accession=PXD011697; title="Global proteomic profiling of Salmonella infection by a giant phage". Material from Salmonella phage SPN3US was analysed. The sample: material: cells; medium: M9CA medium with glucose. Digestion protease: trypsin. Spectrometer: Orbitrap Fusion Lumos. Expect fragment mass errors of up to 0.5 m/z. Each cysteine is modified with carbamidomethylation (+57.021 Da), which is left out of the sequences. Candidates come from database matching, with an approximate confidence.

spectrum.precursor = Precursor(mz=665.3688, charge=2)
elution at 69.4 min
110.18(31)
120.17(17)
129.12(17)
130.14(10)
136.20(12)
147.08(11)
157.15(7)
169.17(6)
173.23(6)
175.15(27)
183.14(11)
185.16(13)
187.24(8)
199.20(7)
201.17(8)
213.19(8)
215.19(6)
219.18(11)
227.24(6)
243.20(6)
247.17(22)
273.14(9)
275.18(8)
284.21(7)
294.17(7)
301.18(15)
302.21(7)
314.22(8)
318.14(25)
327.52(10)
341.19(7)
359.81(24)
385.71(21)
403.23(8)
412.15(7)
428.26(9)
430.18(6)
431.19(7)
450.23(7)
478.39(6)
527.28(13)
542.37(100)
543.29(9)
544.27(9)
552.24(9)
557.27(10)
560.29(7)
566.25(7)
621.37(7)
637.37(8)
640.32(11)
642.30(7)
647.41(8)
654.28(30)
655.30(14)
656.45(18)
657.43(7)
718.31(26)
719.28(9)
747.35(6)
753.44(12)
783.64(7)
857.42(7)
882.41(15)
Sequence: MDALELLVNRR (secure)
Elemental formula: C56H100N18O17S
Error: -0.3 ppm
Matched intensity: 39%
Bonds covered: 6 of 10
Neutral mass: 1328.723 Da
Order taken from the database: M1-D2, V8-R10
Annotation:
110.18(31) "none"
120.17(17) "none"
129.12(17) "none"
130.14(10) "none"
136.20(12) "none"
147.08(11) "none"
157.15(7) "y1-18"
169.17(6) "none"
173.23(6) "none"
175.15(27) "y1"
183.14(11) "none"
185.16(13) "none"
187.24(8) "none"
199.20(7) "none"
201.17(8) "none"
213.19(8) "none"
215.19(6) "none"
219.18(11) "a2"
227.24(6) "none"
243.20(6) "none"
247.17(22) "b2"
273.14(9) "none"
275.18(8) "none"
284.21(7) "none"
294.17(7) "none"
301.18(15) "none"
302.21(7) "none"
314.22(8) "y2-17"
318.14(25) "b3"
327.52(10) "none"
341.19(7) "none"
359.81(24) "none"
385.71(21) "y6(2+)"
403.23(8) "a4"
412.15(7) "none"
428.26(9) "y3-17"
430.18(6) "none"
431.19(7) "b4"
450.23(7) "none"
478.39(6) "none"
527.28(13) "y4-17"
542.37(100) "y9(2+)"
543.29(9) "none"
544.27(9) "y4"
552.24(9) "none"
557.27(10) "none"
560.29(7) "b5"
566.25(7) "none"
621.37(7) "none"
637.37(8) "none"
640.32(11) "y5-17"
642.30(7) "none"
647.41(8) "none"
654.28(30) "none"
655.30(14) "none"
656.45(18) "precursor-18(2+)"
657.43(7) "none"
718.31(26) "none"
719.28(9) "none"
747.35(6) "none"
753.44(12) "y6-17"
783.64(7) "none"
857.42(7) "none"
882.41(15) "none"